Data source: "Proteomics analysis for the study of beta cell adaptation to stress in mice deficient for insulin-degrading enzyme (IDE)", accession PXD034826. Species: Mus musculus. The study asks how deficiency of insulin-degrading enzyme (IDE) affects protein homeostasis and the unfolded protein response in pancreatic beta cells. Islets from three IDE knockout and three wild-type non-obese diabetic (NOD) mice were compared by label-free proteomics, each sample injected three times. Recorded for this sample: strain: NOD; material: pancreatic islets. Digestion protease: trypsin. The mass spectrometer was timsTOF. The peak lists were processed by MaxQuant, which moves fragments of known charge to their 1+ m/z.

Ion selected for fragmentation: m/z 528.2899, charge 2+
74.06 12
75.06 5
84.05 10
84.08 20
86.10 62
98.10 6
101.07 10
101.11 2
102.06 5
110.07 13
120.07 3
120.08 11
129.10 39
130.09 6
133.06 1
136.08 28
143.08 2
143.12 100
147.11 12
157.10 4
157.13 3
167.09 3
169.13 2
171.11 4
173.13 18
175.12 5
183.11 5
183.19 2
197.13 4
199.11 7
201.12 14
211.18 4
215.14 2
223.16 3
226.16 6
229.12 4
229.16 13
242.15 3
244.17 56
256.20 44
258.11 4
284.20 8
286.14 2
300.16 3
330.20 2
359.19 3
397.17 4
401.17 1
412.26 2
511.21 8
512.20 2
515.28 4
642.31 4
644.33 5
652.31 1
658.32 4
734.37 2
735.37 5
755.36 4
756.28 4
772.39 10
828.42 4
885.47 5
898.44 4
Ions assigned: 143.12 a1, 86.10 L/I immonium, 244.17 y2, 256.20 a2, 129.10 y1-H2O, 84.08 K-NH3 immonium, 147.11 y1, 101.07 Q immonium, 772.39 y7, 84.05 E-H2O immonium, 284.20 b2, 226.16 y2-H2O, 130.09 y1-NH3, 885.47 y8, 644.33 y6, 102.06 E immonium, 258.11 internal-QE, 171.11 b1, 755.36 y7-NH3, 515.28 y5, 157.10 internal-GV, 359.19 y3, 242.15 internal-LQ, 101.11 K immonium, 286.14 internal-EGV, 412.26 b3, 401.17 internal-EGVD
Sequence: (cam)-ILQEGVDPK
Confidence in the match: 90%
Matched intensity: 67%; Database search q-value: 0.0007; Protein's organism: Mus musculus; Precursor neutral mass: 1054.565 Da; Order not shown by the fragments: G5-V6